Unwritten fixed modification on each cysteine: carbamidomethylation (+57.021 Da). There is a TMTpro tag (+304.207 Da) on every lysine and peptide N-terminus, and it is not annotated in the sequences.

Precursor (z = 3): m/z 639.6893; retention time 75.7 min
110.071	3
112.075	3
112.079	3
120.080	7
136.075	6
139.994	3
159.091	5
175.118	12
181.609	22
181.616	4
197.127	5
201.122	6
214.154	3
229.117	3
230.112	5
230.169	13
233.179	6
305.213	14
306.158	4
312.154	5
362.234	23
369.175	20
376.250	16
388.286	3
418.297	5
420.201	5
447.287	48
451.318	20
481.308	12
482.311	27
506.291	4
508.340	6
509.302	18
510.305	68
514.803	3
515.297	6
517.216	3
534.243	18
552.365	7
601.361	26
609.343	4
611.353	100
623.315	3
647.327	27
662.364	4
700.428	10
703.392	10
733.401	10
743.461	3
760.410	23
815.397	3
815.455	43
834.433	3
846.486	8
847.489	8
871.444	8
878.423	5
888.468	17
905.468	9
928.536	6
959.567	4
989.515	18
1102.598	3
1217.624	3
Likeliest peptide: AAPGVDLTQLLNNMR 99%
PTMs: only the fixed ones
Mass error: -0.7 ppm
Matched intensity: 40%
Bonds covered: 13 of 14
Source protein: Keratin, type I cytoskeletal 10 (KRT10, P13645)
Position in protein: 308-322
Neutral mass: 1916.046 Da
Identified fragments: b2+ (447.287), b6+ (815.455), y5+ (647.327), b4+ (601.361), y6+ (760.410), int PGVD (369.175), y8+ (989.515), y4+ (534.243), y7+ (888.468), b1+ (376.250), whole tag (305.213), y1+ (175.118), b5+ (700.428), y7-NH3+ (871.444), b7+ (928.536), y3+ (420.201), y2+ (306.158), y10+ (1217.624), y9+ (1102.598), y4-NH3+ (517.216)

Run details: Material from Homo sapiens was analysed. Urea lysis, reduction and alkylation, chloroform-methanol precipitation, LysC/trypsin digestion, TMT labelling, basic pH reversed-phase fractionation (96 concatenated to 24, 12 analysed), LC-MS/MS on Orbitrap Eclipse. Recorded for this sample: material: Merkel cell carcinoma cells. Proteins were digested with trypsin. Mass spectrometer: Orbitrap Eclipse. Fragmentation method: HCD.